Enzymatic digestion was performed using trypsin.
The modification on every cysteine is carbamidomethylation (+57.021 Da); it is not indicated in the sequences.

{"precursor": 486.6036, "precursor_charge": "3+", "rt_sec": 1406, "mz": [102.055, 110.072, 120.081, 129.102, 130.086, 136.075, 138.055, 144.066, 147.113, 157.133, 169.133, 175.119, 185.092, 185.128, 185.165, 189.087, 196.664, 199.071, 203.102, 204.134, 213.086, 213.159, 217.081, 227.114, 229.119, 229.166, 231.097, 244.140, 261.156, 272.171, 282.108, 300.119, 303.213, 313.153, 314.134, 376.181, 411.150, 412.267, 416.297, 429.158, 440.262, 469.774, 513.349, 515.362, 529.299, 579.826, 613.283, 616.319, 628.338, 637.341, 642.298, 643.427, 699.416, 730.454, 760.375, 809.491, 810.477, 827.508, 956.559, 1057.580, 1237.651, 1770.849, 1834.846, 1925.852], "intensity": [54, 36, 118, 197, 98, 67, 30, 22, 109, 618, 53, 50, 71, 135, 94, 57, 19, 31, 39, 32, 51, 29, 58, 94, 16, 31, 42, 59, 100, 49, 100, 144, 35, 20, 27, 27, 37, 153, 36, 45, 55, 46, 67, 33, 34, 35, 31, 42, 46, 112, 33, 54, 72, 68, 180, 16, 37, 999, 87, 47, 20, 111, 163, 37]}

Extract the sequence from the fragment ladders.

For precursor m/z 486.6036 and charge 3+: neutral mass 1456.789 Da.

y ladder as read from the C-terminus, with water plus a proton (19.018) as the base:
y1 147.113: +128.095 = K
y2 303.213: +156.100 = R
y3 416.297: +113.084 = L/I
y4 515.362: +99.065 = V
y5 643.427: +128.065 = Q
y6 730.454: +87.027 = S
y7 827.508: +97.054 = P
y8 956.559: +129.051 = E
Remainder from the last y ion to MH+: 501.24 = a stretch of undetermined residues

Together the steps give [gap 501.24]EPSQVLRK, with each open stretch written as its mass. Any L could be I.

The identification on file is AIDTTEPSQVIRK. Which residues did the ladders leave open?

501.24 Da is AIDTT, whose residues add up to 501.243.
Total: 1456.789 Da calculated, 1456.789 Da from the precursor.

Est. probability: 99%
Marked peaks:
- 827.51: y7
- 157.13: a2
- 129.10: y1-H2O
- 185.13: b2
- 637.34: y11²⁺
- 147.11: y1
- 130.09: y1-NH3
- 185.17: internal-VI-CO
- 956.56: y8
- 185.09: internal-PS
- 730.45: y6
- 217.08: internal-DT
- 189.09: internal-DT-CO
- 102.06: imm(E)
- 643.43: y5
- 213.09: internal-TE-H2O
- 469.77: y8-H2O²⁺
- 628.34: y11-H2O²⁺
- 231.10: internal-TE
- 203.10: internal-TT
- 810.48: y7-NH3
- 416.30: y3
- 579.83: y10²⁺
- 303.21: y2
- 529.30: y9²⁺
- 515.36: y4
- 199.07: internal-DT-H2O
- 613.28: b6-H2O
- 213.16: internal-VI
- 314.13: internal-EPS
- 313.15: internal-PSQ
- 229.12: internal-ID
- 809.49: y7-H2O